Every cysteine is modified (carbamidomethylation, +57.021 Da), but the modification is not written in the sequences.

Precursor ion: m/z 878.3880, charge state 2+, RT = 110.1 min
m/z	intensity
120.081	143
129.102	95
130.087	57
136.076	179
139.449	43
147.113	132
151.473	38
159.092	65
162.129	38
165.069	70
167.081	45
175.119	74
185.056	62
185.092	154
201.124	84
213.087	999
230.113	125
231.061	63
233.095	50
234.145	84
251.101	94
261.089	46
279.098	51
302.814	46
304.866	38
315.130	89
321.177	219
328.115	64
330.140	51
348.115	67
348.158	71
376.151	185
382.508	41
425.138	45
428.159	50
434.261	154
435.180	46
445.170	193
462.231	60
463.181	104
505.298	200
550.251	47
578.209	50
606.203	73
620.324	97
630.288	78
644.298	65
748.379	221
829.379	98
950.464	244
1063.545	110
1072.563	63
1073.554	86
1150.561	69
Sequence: DDPDYSIAMGADALSSK [very strong, 99%]
PTMs: none
Chemical formula: C73H114N18O30S
Calculated mass: 1754.7669 Da
Mass error: -3.1 ppm
Explained intensity: 42%
Bonds covered: 12 of 16
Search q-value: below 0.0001
Residues whose order the peaks leave open: D4-Y5, A8-M9, G10-A11
Matched peaks:
y1-H2O: 129.10
y1-NH3: 130.09
immonium Y: 136.08
y1: 147.11
b2: 231.06
y2: 234.15
internal GADA: 315.13
y3: 321.18
b3: 328.12
internal PDY: 376.15
y4: 434.26
internal PDYS: 463.18
y5: 505.30
a5: 578.21
b5: 606.20
y6: 620.32
y8: 748.38
y10: 950.46
y11: 1063.55

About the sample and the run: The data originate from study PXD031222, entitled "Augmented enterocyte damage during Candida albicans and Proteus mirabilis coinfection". The study's record names Candida albicans and Proteus mirabilis HI4320. Sample conditions: strain: HI4320; medium: KBM cell culture medium; treatment: none (unconditioned medium); time: 5 h. Proteolysis was carried out with trypsin. Instrument of acquisition: Q Exactive HF.